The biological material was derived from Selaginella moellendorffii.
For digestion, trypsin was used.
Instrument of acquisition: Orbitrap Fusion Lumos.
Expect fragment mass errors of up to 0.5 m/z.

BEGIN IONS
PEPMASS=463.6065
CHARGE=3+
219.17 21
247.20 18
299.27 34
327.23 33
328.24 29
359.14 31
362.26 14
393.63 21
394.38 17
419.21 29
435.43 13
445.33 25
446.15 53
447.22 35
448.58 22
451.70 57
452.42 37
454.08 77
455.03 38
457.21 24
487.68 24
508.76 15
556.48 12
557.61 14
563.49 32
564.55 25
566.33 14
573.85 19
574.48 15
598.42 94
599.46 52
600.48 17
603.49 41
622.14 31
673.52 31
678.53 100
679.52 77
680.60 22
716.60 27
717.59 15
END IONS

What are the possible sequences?
- KGTSISVLDIVEK - 0.98

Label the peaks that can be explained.
y5+ = 603.49 | y6+ = 716.60 | y6++ = 359.14 | y9++ = 508.76 | b6+ = 574.48 | b7+ = 673.52 | b11++ = 557.61 | b12++ = 622.14 | b6-H2O+ = 556.48 | b9++ or y8++ = 451.70 | y6+ 13C = 717.59

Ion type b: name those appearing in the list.
b6, b7, b11 and b12.

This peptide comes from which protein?
Uncharacterized protein (SELMODRAFT_142659, D8R0M2), residues 29 to 41.